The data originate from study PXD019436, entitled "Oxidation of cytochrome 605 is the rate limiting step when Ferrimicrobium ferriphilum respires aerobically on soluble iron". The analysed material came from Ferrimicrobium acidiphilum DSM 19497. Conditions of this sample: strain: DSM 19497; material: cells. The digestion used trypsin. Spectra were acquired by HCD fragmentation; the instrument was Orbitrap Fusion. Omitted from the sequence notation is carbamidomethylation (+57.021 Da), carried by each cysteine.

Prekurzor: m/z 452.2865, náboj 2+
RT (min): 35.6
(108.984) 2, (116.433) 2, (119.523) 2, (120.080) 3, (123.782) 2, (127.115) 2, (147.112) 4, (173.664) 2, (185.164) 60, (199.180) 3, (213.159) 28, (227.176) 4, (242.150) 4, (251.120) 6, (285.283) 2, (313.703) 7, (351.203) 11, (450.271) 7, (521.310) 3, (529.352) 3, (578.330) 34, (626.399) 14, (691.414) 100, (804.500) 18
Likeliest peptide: VLLGAVGFK - confident
Bonds covered: 7 of 8 | Source protein: Uncharacterized protein (FEAC_24340, A0A0D8FRA0) | Neutral mass: 902.558 Da | Peptide ends: one end was not made by the enzyme | Order taken from the database: G7-F8
Annotated peaks: 120.08 F immonium, 147.11 y1+, 185.16 a2+, 199.18 int. LL-CO, 213.16 b2+, 227.18 int. LL, 242.15 int. LGA, 351.20 y3+, 450.27 y4+, 521.31 y5+, 578.33 y6+, 691.41 y7+, 804.50 y8+